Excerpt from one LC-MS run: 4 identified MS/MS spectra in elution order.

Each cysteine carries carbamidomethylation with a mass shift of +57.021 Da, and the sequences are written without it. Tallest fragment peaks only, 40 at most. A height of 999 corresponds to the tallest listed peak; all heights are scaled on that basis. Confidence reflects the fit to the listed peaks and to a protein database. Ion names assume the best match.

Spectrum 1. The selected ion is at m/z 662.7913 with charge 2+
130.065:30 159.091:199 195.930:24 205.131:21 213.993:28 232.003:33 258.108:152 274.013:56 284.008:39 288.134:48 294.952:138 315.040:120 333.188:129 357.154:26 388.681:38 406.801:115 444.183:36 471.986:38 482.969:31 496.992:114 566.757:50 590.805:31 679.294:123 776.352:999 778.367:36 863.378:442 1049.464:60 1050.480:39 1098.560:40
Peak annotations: 776.352 is y8, 863.378 is y9, 159.091 is imm(W), 258.108 is b3-H2O, 333.188 is y3, 679.294 is y7, 1049.464 is y10, 566.757 is y11-H2O++, 288.134 is int TW, 388.681 is y8++, 444.183 is b4-H2O
Suggested sequence: SSTWSPGSSDTGR, probability 0.90
Molecular formula: C53H81N17O23; Intensity explained: 70%; From protein: N-terminal EF-hand calcium-binding protein 3 (NECAB3, Q96P71); Residues: 204-216; Order taken from the database: S1-T3, G7-D10, T11-R13

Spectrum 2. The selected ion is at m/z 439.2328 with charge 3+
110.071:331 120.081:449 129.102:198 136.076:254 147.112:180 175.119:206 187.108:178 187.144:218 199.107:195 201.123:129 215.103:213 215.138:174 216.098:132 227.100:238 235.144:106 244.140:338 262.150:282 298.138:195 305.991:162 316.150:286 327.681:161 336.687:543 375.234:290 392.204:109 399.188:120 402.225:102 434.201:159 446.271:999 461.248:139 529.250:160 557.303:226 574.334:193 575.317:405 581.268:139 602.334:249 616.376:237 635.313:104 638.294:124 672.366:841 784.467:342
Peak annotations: 446.271 is y4, 672.366 is y6, 336.687 is y6++, 575.317 is y5, 244.140 is y2-H2O, 375.234 is y3, 316.150 is b3, 262.150 is y2, 227.100 is int PE, 557.303 is y5-H2O, 187.144 is int TL-CO, 215.103 is b2, 175.119 is y1, 199.107 is int PE-CO, 298.138 is b3-H2O, 187.108 is a2, 215.138 is int TL, 327.681 is y6-H2O++, 216.098 is int SQ, 201.123 is int LS, 392.204 is y7-NH3++
Suggested sequence: VDTLSQPEALSR, probability 0.99
Molecular formula: C55H94N16O21; Intensity explained: 63%; From protein: N-terminal EF-hand calcium-binding protein 2 (NECAB2, Q7Z6G3); Residues: 362-373; Order taken from the database: V1-D2, L4-Q6

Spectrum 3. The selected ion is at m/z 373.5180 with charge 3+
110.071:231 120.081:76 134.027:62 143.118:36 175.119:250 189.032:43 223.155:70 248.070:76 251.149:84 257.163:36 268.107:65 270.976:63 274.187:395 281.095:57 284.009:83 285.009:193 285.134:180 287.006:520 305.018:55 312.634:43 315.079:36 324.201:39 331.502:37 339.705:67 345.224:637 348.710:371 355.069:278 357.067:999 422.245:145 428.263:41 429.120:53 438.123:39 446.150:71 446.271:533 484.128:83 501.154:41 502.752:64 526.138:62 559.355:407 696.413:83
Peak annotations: 345.224 is y3, 446.271 is y4, 559.355 is y5, 274.187 is y2, 348.710 is y6++, 175.119 is y1, 110.071 is imm(H), 285.134 is int FH, 422.245 is y7++, 251.149 is int HI, 696.413 is y6, 248.070 is a2, 120.081 is imm(F), 223.155 is int HI-CO, 339.705 is y6-H2O++, 428.263 is y4-H2O, 257.163 is y2-NH3
Suggested sequence: N[Deamidated]CFHITAVR, probability 0.99
Molecular formula: C48H75N15O14S; Intensity explained: 55%; From protein: N-terminal EF-hand calcium-binding protein 2 (NECAB2, Q7Z6G3); Residues: 318-326; Order taken from the database: N1-C2

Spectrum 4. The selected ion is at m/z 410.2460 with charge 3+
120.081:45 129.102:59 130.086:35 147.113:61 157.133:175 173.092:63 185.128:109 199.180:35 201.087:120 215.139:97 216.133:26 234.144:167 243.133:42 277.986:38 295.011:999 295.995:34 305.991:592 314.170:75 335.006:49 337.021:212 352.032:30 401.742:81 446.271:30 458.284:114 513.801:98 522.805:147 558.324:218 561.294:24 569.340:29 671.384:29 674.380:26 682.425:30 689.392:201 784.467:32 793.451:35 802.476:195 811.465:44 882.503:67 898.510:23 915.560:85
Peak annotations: 558.324 is y10++, 689.392 is y6, 802.476 is y7, 157.133 is a2, 234.144 is y2, 522.805 is y9++, 201.087 is int AE, 458.284 is y8++, 185.128 is b2, 513.801 is y9-H2O++, 215.139 is int EL-CO, 915.560 is y8, 401.742 is y7++, 314.170 is b3, 173.092 is y3-H2O++, 147.113 is y1, 129.102 is y1-H2O, 243.133 is int EL, 130.086 is y1-NH3, 784.467 is y7-H2O, 671.384 is y6-H2O, 216.133 is y2-H2O
Suggested sequence: LAELIGRLESK, probability 0.99
Molecular formula: C54H97N15O17; Intensity explained: 49%; From protein: N-terminal EF-hand calcium-binding protein 2 (NECAB2, Q7Z6G3); Residues: 255-265; Order taken from the database: G6-E9

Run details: Material from Homo sapiens was analysed. Protein digestion was performed with trypsin. Fragmentation | HCD.